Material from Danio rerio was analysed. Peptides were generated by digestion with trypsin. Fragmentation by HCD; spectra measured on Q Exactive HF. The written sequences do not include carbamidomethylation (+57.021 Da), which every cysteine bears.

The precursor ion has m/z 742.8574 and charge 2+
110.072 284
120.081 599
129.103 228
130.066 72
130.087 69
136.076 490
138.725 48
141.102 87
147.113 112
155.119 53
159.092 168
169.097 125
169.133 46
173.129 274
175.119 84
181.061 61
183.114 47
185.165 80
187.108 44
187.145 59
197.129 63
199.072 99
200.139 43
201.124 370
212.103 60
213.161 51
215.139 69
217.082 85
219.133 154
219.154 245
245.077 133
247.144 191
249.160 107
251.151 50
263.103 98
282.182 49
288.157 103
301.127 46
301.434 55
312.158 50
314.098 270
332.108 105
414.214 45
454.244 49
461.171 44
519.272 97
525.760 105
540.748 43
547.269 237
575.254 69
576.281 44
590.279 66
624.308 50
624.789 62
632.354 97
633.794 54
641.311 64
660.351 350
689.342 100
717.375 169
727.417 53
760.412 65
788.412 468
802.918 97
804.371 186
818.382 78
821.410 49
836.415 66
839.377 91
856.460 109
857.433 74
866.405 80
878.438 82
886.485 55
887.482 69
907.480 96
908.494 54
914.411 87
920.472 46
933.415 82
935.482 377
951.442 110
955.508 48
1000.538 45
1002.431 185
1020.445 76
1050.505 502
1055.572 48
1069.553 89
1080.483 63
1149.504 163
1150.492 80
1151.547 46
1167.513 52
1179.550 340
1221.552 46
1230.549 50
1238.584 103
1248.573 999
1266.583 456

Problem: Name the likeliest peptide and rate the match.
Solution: VFYHLGAFDESLS [confident]

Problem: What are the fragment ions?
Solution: 1248.573 (b11-18), 120.081 (imm(F)), 1050.505 (b9), 136.076 (imm(Y)), 788.412 (b7), 1266.583 (b11), 935.482 (b8), 201.124 (y2-18), 660.351 (b5), 1179.550 (b10), 110.072 (imm(H)), 314.098 (int. DES-18), 547.269 (b4), 247.144 (b2), 717.375 (b6), 219.133 (y2), 245.077 (int. DE), 525.760 (b9(2+)), 332.108 (int. DES), 1238.584 (y11), 288.157 (y3-18), 199.072 (int. ES-18), 263.103 (int. FD), 519.272 (a4), 632.354 (a5), 907.480 (a8), 217.082 (int. ES), 590.279 (b10(2+)), 760.412 (a7), 624.789 (b11-18(2+)), 633.794 (b11(2+)), 251.151 (int. HL), 414.214 (int. YHL)

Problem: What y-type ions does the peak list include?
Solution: y2 and y11.